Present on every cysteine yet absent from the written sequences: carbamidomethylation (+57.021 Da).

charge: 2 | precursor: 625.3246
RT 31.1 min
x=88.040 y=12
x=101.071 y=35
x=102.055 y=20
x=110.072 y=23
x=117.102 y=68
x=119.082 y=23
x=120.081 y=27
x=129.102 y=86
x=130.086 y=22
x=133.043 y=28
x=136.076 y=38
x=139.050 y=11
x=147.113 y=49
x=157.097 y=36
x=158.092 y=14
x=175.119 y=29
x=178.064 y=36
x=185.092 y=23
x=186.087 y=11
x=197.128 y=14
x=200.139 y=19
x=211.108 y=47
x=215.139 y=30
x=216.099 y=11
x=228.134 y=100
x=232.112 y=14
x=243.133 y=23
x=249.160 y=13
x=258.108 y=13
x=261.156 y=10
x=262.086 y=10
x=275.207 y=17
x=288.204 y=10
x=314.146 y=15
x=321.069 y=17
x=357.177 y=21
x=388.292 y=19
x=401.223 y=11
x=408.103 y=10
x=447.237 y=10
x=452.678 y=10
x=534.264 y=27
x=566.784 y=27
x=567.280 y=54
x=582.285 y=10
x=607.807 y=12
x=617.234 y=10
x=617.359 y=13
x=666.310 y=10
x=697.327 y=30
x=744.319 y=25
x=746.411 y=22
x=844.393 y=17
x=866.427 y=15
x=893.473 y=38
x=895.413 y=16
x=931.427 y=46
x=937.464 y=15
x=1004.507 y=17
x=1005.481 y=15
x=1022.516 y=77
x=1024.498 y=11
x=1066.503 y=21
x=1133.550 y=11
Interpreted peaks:
88.040  imm. D
101.071  imm. Q
102.055  imm. E
120.081  imm. F
129.102  y1-H2O+
130.086  y1-NH3+
147.113  y1+
200.139  a2+
211.108  b2-NH3+
228.134  b2+
275.207  y2+
357.177  b3+
388.292  y3+
447.237  y7++
566.784  y9-H2O++
567.280  y9-NH3++
617.359  y5+
746.411  y6+
893.473  y7+
1004.507  y8-H2O+
1005.481  y8-NH3+
1022.516  y8+
1133.550  y9-NH3+
Peptide call: VQEFENDLKK (confident, 99%)
PTMs: none
Calculated mass: 1248.6350 Da
Mass error: -0.3 ppm
Bonds covered: 7 of 9
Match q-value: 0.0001
Precursor neutral mass: 1248.635 Da
Order not fixed by the main ion series: V1-Q2, N6-D7

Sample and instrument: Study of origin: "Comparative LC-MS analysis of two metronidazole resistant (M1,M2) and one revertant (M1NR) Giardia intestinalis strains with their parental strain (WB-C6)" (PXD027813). The sample was taken from Giardia lamblia ATCC 50803. Conditions of this sample: material: trophozoite cells; medium: TYI-S-33; strain: WB-C6; genotype: parental, metronidazole sensitive. Proteins were cut into peptides with trypsin. Instrument: Q Exactive Plus; fragmentation: HCD.